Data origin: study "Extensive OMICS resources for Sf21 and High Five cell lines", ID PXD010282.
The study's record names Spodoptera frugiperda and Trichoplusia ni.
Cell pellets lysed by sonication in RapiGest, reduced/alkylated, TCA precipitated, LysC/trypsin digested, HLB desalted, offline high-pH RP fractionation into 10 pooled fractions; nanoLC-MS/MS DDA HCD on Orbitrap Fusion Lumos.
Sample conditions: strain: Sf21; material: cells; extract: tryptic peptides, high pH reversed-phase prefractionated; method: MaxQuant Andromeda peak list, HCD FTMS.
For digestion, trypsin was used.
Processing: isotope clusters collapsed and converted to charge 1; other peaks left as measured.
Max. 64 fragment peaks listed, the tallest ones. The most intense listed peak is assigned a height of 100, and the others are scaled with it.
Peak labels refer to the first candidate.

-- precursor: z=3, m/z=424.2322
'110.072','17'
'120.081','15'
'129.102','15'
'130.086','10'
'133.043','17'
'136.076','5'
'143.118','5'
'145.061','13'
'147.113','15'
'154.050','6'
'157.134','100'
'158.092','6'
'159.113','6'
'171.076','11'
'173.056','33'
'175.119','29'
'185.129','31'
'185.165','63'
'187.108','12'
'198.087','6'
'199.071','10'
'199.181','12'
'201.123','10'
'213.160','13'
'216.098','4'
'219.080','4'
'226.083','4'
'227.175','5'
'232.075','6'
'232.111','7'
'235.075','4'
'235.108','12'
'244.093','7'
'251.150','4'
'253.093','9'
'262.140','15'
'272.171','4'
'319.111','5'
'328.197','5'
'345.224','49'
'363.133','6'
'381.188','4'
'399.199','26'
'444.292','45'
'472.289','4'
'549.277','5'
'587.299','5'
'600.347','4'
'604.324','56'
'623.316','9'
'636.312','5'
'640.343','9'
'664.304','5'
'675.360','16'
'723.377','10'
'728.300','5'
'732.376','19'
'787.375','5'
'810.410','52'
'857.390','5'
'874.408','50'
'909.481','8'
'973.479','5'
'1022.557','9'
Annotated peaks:
y1	147.113
y2	262.140
y3	399.199
y5	640.343
y6	787.375
y7	874.408
y8	973.479
b2	185.129
y1-18	129.102
y1-17	130.086
y3-18	381.188
y5-17	623.316
y6-64	723.377
y7-64	810.410
y7-17	857.390
y8-64	909.481
y9-64	1022.557
a2	157.134
int SM[Oxidation]Q	363.133
imm(H)	110.072
Best match: ALLVSM[Oxidation]QLHDK
Assignment confidence: 0.99
PTMs: oxidation on M6
Calculated mass: 1269.6751 Da
Matched intensity: 41%
Backbone bonds with an ion: 8 of 10